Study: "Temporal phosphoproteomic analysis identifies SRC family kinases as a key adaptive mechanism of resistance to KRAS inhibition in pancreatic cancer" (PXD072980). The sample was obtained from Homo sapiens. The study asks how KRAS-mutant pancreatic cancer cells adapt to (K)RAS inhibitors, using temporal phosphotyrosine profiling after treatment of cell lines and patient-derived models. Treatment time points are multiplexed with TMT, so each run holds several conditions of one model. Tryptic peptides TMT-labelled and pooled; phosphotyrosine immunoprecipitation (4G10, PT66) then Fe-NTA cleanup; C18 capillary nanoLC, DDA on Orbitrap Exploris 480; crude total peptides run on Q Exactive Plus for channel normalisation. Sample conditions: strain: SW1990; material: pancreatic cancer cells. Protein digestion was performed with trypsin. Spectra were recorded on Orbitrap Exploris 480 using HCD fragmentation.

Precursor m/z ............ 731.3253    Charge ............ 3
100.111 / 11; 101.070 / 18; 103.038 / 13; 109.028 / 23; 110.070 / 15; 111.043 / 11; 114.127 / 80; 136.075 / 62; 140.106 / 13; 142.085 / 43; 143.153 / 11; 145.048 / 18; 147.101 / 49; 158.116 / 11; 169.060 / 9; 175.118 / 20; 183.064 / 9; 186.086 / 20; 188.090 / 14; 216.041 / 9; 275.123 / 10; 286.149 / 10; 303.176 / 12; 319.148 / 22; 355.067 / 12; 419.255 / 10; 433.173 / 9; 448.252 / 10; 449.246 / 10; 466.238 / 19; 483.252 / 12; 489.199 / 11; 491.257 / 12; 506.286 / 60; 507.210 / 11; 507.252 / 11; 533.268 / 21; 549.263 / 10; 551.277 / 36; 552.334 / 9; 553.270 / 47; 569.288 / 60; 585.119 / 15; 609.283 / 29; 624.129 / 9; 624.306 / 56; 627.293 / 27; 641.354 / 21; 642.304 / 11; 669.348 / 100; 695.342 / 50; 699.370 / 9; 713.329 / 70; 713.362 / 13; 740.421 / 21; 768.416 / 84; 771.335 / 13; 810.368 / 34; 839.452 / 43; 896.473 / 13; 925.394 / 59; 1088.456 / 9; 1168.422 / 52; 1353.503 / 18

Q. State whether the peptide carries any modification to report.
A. Yes, it carries a TMTpro tag on the N-terminus and phosphorylation on Y8.

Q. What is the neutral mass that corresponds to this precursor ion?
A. The m/z less the proton mass (1.00728), all multiplied by 3, is 2190.954 Da.

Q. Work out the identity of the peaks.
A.
mz,ion
175.118,y1 +R
303.176,y2 +Q
466.238,y3 +Y
553.270,y4 +S
624.306,y5 +A
695.342,y6 +A
810.368,y7 +D
925.394,y8 +D
1168.422,y9 +Y[+79.9663]
1353.503,y11 +GQ
419.255,b1 +[+304.2071]-N
506.286,b2 +S
669.348,b3 +Y
768.416,b4 +V
839.452,b5 +A
896.473,b6 +G
286.149,y2-NH3
641.354,a3
740.421,a4
186.086,int(GQ)
101.070,Q immonium
136.075,Y immonium
216.041,Y(ph) immonium

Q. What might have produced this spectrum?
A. [+304.2071]-NSYVAGQY[+79.9663]DDAASYQR - 0.99

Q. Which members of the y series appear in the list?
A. y1, y2, y3, y4, y5, y6, y7, y8, y9 and y11.